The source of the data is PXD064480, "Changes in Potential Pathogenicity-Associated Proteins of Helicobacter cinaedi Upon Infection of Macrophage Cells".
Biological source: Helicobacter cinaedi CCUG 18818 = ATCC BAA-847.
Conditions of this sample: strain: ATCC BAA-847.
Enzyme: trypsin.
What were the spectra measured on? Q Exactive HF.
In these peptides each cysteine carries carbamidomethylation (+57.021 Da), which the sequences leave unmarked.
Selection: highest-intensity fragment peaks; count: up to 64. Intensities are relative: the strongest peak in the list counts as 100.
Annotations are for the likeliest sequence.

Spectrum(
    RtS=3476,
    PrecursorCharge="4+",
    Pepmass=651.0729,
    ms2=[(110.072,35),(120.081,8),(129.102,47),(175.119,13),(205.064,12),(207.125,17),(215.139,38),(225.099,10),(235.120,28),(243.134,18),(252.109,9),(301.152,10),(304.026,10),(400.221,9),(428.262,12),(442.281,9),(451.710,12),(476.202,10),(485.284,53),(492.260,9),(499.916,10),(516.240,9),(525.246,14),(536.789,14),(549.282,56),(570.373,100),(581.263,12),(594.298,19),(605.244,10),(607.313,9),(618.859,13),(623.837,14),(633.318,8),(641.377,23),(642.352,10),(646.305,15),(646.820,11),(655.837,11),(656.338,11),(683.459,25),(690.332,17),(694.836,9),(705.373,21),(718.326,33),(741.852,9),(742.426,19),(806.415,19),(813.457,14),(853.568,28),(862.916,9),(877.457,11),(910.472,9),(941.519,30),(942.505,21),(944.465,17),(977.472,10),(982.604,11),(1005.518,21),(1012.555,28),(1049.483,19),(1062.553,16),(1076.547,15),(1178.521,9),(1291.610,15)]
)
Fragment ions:
175.119	y1 +R
492.260	y4 +GIM[Oxidation]
549.282	y5 +G
705.373	y7 +GV
806.415	y8 +T
877.457	y9 +A
1005.518	y11 +GA
1076.547	y12 +A
607.313	y13^2 +H
655.837	y14^2 +P
243.134	b2 +IE
581.263	b5 +SHN
718.326	b6 +H
451.710	b8^2 +PS
1049.483	b9 +F
525.246	b9^2
1291.610	b11 +IE
646.305	b11^2
694.836	b12^2 +P
862.916	b16^2
977.472	b19^2 +ATG
428.262	y4-CH4SO
485.284	y5-CH4SO
641.377	y7-CH4SO
742.426	y8-CH4SO
813.457	y9-CH4SO
941.519	y11-CH4SO
1012.555	y12-CH4SO
623.837	y14-CH4SO^2
516.240	b9-H2O^2
215.139	a2
690.332	a6
646.820	precursor-NH3^4
301.152	internal-GAAT
476.202	internal-SHNH
110.072	Imm-H
120.081	Imm-F
656.338	y14^2 iso1
Matches:
1. IESHNHPSFIEPHAGAATGVGGIM[Oxidation]R: 99%
PTMs: oxidation on M24 | Formula: C112H173N35O35S | Matched intensity: 59% | Bond coverage: 16 of 24 | Protein match: Phosphoribosylformylglycinamidine synthase subunit PurL (purL, A0ABN0BDH4) | Residues: 97-121 | Measured neutral mass: 2600.262 Da | Order taken from the database: I1-E2, S3-N5, P7-S8, I10-E11, G15-A16, G22-M24